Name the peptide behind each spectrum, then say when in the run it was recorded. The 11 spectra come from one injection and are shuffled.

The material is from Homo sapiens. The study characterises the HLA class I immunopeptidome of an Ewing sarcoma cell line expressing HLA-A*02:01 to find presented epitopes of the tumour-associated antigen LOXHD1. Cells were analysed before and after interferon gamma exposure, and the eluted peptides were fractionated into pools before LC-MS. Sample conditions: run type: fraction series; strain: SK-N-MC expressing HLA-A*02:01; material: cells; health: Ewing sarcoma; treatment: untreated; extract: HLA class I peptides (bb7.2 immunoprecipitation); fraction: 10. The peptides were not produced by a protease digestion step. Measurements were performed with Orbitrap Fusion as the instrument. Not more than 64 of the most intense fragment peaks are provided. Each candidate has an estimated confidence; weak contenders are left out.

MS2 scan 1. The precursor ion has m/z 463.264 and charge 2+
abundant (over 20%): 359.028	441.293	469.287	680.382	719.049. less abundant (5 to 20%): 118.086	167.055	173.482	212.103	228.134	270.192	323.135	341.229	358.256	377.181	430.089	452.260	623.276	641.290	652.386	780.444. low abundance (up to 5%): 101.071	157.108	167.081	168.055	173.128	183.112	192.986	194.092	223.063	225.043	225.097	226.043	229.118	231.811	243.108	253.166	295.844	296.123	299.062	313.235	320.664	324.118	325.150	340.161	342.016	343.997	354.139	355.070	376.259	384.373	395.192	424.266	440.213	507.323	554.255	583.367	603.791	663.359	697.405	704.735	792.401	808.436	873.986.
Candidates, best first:
  RLAQPNQV - 99%
Matched peaks: imm(Q) (101.071), y1+ (118.086), y2-H2O+ (228.134), y2-NH3+ (229.118), b2-NH3+ (253.166), b2+ (270.192), a3+ (313.235), int QPN (340.161), b3+ (341.229), y4-NH3+ (440.213), a4+ (441.293), b4-NH3+ (452.260), b4+ (469.287), a6+ (652.386), b6-NH3+ (663.359), b6+ (680.382), a7+ (780.444), b7+ (808.436)
tR = 24.5 min

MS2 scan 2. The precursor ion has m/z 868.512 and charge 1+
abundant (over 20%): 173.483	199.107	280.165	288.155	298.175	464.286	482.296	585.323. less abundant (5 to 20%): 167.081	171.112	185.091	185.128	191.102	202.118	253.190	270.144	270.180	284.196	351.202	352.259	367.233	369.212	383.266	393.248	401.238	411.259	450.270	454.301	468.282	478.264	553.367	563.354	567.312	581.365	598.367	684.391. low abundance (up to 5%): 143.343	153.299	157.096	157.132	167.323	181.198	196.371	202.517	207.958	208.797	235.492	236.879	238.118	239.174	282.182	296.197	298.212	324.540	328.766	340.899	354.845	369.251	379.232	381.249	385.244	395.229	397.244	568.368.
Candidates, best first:
  LAVPSLPTA - 99%
Matched peaks: a2+ (157.132), b2+ (185.128), y2+ (191.102), y3-H2O+ (270.144), int PSL-H2O (280.165), b3+ (284.196), y3+ (288.155), int PSL (298.175), b4+ (381.249), int PSLP (395.229), int VPSL (397.244), y4+ (401.238), b5-H2O+ (450.270), b5+ (468.282), a6+ (553.367), b6-H2O+ (563.354), y6-H2O+ (567.312), b6+ (581.365), y6+ (585.323), y7+ (684.391)
tR = 72.9 min

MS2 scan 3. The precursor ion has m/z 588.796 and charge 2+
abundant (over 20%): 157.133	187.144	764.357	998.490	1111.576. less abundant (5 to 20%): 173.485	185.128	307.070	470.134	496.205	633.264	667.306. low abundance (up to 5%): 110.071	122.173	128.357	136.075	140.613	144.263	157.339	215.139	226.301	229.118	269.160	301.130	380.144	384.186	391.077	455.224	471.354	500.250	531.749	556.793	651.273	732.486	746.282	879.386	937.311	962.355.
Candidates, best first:
  AILDPPDADHL - 99%
Matched peaks: imm(H) (110.071), a2+ (157.133), b2+ (185.128), int LD (229.118), y2+ (269.160), y3+ (384.186), y4+ (455.224), int PPDAD (496.205), int PPDADH (633.264), y6+ (667.306), y7+ (764.357), y8+ (879.386)
tR = 61.0 min

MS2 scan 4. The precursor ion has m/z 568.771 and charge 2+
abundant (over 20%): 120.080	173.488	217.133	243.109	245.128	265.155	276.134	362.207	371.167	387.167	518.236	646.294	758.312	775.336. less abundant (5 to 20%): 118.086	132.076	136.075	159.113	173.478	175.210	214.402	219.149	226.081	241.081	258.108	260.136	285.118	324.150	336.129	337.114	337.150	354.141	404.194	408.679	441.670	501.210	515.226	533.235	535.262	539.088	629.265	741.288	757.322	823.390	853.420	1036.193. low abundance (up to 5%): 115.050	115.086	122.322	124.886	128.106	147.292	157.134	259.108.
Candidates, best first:
  NQQFQEPFV - 99%
Matched peaks: y1+ (118.086), imm(F) (120.080), int PF-CO (217.133), b2-NH3+ (226.081), b2+ (243.109), int PF (245.128), int QE (258.108), y2+ (265.155), int QF (276.134), b3-NH3+ (354.141), y3+ (362.207), b3+ (371.167), int QQF (404.194), b4-NH3+ (501.210), b4+ (518.236), int QFQE (533.235), b5-NH3+ (629.265), b5+ (646.294), b6-H2O+ (757.322), b6-NH3+ (758.312), b6+ (775.336)
tR = 69.2 min

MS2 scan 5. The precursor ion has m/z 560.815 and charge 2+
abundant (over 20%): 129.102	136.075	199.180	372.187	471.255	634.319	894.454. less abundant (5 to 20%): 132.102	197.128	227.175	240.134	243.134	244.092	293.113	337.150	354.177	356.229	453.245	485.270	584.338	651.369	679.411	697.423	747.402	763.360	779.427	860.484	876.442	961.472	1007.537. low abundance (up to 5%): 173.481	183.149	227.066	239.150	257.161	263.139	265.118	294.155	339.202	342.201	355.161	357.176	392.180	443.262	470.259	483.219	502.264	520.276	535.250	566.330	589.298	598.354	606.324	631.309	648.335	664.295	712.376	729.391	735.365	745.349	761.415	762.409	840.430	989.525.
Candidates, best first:
  LIDQKVYEL - 99%
Matched peaks: y1+ (132.102), imm(Y) (136.075), a2+ (199.180), b2+ (227.175), y2-H2O+ (243.134), int DQ (244.092), int QK (257.161), int VY (263.139), int YE-CO (265.118), int YE (293.113), b3+ (342.201), int QKV (356.229), int IDQ (357.176), int DQK (372.187), int VYE (392.180), b4+ (470.259), int DQKV (471.255), int IDQK (485.270), int KVYE (520.276), b5+ (598.354), y5+ (651.369), b6-H2O+ (679.411), b6+ (697.423), y6-H2O+ (761.415), y6+ (779.427), b7+ (860.484), y7-H2O+ (876.442), y7+ (894.454), b8+ (989.525), y8+ (1007.537)
tR = 57.0 min

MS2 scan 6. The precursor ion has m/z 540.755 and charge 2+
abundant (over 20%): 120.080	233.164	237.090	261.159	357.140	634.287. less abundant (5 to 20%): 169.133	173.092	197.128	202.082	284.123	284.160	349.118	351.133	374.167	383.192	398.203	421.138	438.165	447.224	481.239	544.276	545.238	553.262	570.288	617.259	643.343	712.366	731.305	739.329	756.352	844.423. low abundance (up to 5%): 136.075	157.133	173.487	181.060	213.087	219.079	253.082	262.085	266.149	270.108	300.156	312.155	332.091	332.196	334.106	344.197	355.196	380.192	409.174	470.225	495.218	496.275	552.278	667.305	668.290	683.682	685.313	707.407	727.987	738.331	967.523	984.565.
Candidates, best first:
  FLADPVSNM(ox)A - 99%
Matched peaks: imm(F) (120.080), int PV-CO (169.133), y2-CH4SO+ (173.092), int PV (197.128), int SN (202.082), int DP (213.087), y2-H2O+ (219.079), a2+ (233.164), y2+ (237.090), b2+ (261.159), int NM(ox) (262.085), int PVS-H2O (266.149), int ADP (284.123), int PVS (284.160), int LAD (300.156), int DPV (312.155), b3+ (332.196), y3-NH3+ (334.106), int SNM(ox) (349.118), y3+ (351.133), y4-CH4SO+ (374.167), int ADPV (383.192), int PVSN (398.203), y4-NH3+ (421.138), y4+ (438.165), b4+ (447.224), b5+ (544.276), int PVSNM(ox) (545.238), y6-CH4SO+ (570.288), y6-NH3+ (617.259), y6+ (634.287), b6+ (643.343), y7-CH4SO+ (685.313), b7-H2O+ (712.366), y7-H2O+ (731.305), y8-CH4SO+ (756.352), b8+ (844.423)
tR = 57.7 min

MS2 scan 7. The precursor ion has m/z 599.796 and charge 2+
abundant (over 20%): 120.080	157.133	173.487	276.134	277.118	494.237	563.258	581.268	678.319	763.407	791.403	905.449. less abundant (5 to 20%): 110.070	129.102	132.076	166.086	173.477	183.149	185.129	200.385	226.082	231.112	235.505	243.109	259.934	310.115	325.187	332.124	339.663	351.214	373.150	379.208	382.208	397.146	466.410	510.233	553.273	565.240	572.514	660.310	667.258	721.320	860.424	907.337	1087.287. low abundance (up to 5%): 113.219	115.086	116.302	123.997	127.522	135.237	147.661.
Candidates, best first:
  ALGHDSPLNQF - 99%
Matched peaks: imm(H) (110.070), imm(F) (120.080), a2+ (157.133), y1+ (166.086), b2+ (185.129), int NQ (243.109), y2-H2O+ (276.134), y2-NH3+ (277.118), int GHD (310.115), int PLN (325.187), b7++ (339.663), a4+ (351.214), b4+ (379.208), int GHDS (397.146), b5+ (494.237), a6+ (553.273), b6-H2O+ (563.258), b6+ (581.268), b7-H2O+ (660.310), b7+ (678.319), a8+ (763.407), b8+ (791.403), b9+ (905.449)
tR = 55.5 min

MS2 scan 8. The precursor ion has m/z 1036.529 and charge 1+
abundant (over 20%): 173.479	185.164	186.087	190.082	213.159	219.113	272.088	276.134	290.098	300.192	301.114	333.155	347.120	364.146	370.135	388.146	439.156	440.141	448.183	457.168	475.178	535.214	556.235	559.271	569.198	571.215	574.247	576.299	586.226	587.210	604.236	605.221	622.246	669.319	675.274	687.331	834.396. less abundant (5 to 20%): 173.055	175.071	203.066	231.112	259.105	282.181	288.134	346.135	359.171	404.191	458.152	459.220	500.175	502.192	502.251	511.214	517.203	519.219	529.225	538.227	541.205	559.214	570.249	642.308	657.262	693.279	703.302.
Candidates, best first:
  VISSDGQFAL - 98%
Matched peaks: a2+ (185.164), b2+ (213.159), b3+ (300.192), b5+ (502.251), b6+ (559.271), b7-H2O+ (669.319), b7+ (687.331), b8+ (834.396)
tR = 70.9 min

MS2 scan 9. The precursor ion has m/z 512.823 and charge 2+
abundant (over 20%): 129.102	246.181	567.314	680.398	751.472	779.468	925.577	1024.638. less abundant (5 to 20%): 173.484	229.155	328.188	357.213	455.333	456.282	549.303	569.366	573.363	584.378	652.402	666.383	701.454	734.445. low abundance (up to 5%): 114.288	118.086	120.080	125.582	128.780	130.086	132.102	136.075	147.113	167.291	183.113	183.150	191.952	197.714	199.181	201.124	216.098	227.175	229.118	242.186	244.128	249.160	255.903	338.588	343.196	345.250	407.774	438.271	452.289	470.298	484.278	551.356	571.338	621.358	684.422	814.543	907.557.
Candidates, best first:
  (pyro)-QVLKDLVKV - 99%
Matched peaks: y1+ (118.086), a2+ (183.113), y2-NH3+ (229.155), y2+ (246.181), int DLV (328.188), y3+ (345.250), int LKD (357.213), y7++ (407.774), b4+ (452.289), int VLKD (456.282), int LKDL (470.298), b5-H2O+ (549.303), b5+ (567.314), y5+ (573.363), a6+ (652.402), b6+ (680.398), y6-NH3+ (684.422), y6+ (701.454), a7+ (751.472), b7+ (779.468), y7+ (814.543), b8+ (907.557), precursor+ (1024.638)
tR = 73.1 min

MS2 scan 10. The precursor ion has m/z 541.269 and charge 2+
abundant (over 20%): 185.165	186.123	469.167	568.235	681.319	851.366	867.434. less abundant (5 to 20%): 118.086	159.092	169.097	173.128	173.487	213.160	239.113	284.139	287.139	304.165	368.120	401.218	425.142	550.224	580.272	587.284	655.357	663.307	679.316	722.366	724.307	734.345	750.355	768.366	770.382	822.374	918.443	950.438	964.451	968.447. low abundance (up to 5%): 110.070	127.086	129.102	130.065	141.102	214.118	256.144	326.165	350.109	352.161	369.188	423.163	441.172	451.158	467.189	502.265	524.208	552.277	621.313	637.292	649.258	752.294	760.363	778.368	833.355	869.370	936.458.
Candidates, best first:
  IVDDHTPWV - 99%
Matched peaks: imm(H) (110.070), y1+ (118.086), imm(W) (159.092), a2+ (185.165), b2+ (213.160), y2+ (304.165), int DDH (368.120), y3+ (401.218), int VDDH (467.189), int DDHT (469.167), y4+ (502.265), a5+ (552.277), b5+ (580.272), y5-H2O+ (621.313), b6-H2O+ (663.307), b6+ (681.319), b7-H2O+ (760.363), b7+ (778.368), y7-H2O+ (851.366), y7+ (869.370), a8+ (936.458), y8-H2O+ (950.438), b8+ (964.451), y8+ (968.447)
tR = 55.6 min

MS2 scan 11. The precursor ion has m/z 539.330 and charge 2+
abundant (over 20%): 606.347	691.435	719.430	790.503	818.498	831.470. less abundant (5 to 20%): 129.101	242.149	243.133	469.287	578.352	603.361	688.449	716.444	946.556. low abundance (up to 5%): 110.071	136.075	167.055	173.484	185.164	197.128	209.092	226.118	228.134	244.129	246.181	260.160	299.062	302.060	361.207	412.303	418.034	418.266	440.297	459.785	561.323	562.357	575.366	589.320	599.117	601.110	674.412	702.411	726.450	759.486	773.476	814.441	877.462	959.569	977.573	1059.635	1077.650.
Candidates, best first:
  RLAAGHLVQL - 98%
Matched peaks: imm(H) (110.071), int VQ (228.134), y2-H2O+ (242.149), y2-NH3+ (243.133), y2+ (260.160), b5+ (469.287), a6+ (578.352), b6-NH3+ (589.320), b6+ (606.347), a7+ (691.435), b7+ (719.430), a8+ (790.503), b8+ (818.498), b9+ (946.556), precursor+ (1077.650)
Likely also present: RLAVYIDKV, charge 2, m/z 538.83; its peaks: y2+ (246.181), y3+ (361.207), b4+ (440.297), b5+ (603.361), b6+ (716.444), b7+ (831.470), b8+ (959.569)
tR = 48.7 min